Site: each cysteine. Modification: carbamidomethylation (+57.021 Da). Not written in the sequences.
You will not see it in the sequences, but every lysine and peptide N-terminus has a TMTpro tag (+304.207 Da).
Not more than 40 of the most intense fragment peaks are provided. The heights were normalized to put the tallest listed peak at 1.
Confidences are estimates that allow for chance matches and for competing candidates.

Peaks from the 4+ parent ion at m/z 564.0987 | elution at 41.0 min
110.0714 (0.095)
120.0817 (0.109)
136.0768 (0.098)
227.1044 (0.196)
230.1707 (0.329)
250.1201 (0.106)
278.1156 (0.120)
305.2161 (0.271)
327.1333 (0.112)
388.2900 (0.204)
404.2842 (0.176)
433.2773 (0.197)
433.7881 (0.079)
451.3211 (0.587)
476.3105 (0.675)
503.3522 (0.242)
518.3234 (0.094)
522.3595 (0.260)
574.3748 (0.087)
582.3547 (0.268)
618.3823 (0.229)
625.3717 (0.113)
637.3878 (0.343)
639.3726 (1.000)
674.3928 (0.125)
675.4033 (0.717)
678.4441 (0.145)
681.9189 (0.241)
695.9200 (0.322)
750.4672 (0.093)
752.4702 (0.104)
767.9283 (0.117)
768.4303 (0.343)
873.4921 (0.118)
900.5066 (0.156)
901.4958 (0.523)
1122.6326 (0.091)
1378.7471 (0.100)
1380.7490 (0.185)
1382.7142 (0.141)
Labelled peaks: tag ion 305.2161, int. PDN 327.1333, y1 451.3211, b3²⁺ 476.3105, y2 522.3595, b5²⁺ 582.3547, y3 637.3878, b6²⁺ 639.3726, b7²⁺ 695.9200, y4 750.4672
What it could be: {"DVKPDNLLLDAK": "99%"}
Mods: only the fixed ones
Mass error: +4.2 ppm
Explained intensity: 41%
Residues the ladder does not order: D1-K3, P4-D5

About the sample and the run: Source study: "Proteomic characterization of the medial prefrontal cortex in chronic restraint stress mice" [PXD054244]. The sample analysed here came from Mus musculus. The proteins were cleaved with trypsin. What were the spectra measured on? Orbitrap Fusion Lumos.